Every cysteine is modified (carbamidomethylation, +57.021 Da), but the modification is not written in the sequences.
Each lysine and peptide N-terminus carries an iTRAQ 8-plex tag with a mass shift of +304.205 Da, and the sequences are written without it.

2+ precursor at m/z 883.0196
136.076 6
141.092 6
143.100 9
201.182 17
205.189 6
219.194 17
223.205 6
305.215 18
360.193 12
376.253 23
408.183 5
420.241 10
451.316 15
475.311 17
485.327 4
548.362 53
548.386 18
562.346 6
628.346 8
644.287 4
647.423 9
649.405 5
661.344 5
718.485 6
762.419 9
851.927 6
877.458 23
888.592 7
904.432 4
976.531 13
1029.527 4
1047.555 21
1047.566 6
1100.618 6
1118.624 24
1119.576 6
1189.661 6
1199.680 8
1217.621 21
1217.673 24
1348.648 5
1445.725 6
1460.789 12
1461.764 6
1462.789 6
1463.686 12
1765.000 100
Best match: AVSAEDVAAVPK, 99%
Modifications: only the fixed ones
Chemical formula: C64[13C]14H133N19[15N]2O24
Intensity explained: 37%
Protein: Low-temperature-induced 65 kDa protein (Ahy_A09g042483, A0A445BG34)
Position in protein: 465-476
Species: Arachis hypogaea
Neutral mass: 1764.025 Da
Peaks accounted for: whole tag 305.215 | b1 376.253 | y1 451.316 | b2 475.311 | y2 548.362 | b3 562.346 | y4 718.485 | b5 762.419 | b6 877.458 | y6 888.592 | b7 976.531 | b8 1047.566 | b10-H2O 1199.680 | b10 1217.673

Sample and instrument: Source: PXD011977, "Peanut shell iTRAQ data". In terms of species, the sample is from Arachis hypogaea. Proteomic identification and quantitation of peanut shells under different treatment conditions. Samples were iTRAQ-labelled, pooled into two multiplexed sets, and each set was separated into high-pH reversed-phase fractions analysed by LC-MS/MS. Conditions of this sample: run type: fraction series; material: shell; extract: high-pH reversed-phase peptide fraction; itraq channels: mixed treatment conditions. The protein sample was treated with trypsin for digestion. Acquired on TripleTOF 5600.